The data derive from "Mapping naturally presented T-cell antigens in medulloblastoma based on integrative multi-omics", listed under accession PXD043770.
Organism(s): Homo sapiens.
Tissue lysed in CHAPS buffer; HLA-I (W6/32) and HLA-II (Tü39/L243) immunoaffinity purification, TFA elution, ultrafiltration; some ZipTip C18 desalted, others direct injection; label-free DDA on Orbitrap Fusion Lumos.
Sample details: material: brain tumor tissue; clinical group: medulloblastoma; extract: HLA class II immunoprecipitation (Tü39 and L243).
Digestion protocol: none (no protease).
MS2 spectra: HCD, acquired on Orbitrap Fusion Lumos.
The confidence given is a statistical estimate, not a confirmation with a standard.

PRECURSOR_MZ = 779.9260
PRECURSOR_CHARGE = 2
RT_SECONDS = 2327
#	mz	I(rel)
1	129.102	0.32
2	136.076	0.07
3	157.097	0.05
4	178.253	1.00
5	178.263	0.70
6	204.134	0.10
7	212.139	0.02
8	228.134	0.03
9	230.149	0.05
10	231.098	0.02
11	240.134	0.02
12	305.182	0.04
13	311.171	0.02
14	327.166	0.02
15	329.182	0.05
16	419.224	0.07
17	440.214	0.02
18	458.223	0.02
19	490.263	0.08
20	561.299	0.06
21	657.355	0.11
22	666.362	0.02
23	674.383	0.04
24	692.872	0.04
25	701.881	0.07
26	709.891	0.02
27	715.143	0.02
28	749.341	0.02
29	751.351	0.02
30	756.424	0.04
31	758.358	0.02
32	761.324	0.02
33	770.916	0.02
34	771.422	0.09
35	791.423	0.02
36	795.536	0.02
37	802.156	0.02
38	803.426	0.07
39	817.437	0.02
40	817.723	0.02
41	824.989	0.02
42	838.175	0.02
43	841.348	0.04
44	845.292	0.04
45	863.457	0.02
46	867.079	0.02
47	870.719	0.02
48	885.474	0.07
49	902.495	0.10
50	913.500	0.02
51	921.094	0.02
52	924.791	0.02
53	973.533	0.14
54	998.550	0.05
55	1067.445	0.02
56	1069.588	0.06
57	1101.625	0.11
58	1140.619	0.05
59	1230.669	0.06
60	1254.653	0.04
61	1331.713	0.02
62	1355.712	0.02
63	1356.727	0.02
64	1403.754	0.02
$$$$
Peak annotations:
y2 +KG 204.134
y3 +T 305.182
y4 +N 419.224
y5 +A 490.263
y6 +A 561.299
y7 +L 674.383
y8 +E 803.426
y9 +V 902.495
y10 +A 973.533
y11 +K 1101.625
y12 +E 1230.669
y13 +T 1331.713
y13^2 666.362
y14^2 +A 701.881
b2 +GV 157.097
b3 +A 228.134
b4 +T 329.182
b5 +E 458.223
b7 +KA 657.355
b8 +V 756.424
b9 +E 885.474
b10 +L 998.550
b11 +A 1069.588
b12 +A 1140.619
b14 +NT 1355.712
y14-H2O^2 692.872
b4-H2O 311.171
b5-H2O 440.214
a2 129.102
p-H2O^2 770.916
int(TK-H2O) 212.139
int(TK) 230.149
int(TE) 231.098
b14 13C 1356.727
Candidate: GVATEKAVELAANTKG, probability 0.99
Modified residues: none | Theoretical neutral mass: 1557.8362 Da | Protein match: Transketolase (TKT, P29401) | Residues: 451-466 | Species: Homo sapiens